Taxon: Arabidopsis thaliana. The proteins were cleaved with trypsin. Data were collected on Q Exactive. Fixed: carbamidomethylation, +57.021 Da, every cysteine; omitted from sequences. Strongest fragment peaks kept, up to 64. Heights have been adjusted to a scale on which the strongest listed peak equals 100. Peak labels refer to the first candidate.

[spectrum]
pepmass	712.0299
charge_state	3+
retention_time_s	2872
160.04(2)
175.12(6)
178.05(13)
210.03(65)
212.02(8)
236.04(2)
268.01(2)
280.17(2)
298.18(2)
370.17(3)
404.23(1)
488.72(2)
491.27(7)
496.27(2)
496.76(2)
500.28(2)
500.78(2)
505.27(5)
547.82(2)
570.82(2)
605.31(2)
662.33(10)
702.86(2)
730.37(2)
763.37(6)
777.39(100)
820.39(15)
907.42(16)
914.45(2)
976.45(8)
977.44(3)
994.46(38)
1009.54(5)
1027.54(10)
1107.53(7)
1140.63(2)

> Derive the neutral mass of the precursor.
Evaluating 3 × (m/z − 1.00728) gives 2133.068 Da.

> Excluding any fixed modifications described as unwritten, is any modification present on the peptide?
No modifications to list.

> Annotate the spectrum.
mz,ion
175.12,y1 +R
404.23,y4 +SAA
605.31,y6 +NS
662.33,y7 +G
763.37,y8 +T
820.39,y9 +G
907.42,y10 +S
994.46,y11 +S
1107.53,y12 +I
702.86,y15++ +PSL
730.37,b7
914.45,b9 +PS
1027.54,b10 +L
1140.63,b11 +I
570.82,b11++
976.45,y11-H2O
977.44,y11-NH3
488.72,y11-H2O++
1009.54,b10-H2O
505.27,b10-H2O++
280.17,internal PSL-H2O
298.18,internal PSL

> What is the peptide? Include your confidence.
ESKKEGAPSLISSGTGNSSAAR, very strong

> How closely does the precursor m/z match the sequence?
Calculated m/z 712.0293 implies an error of +0.8 ppm.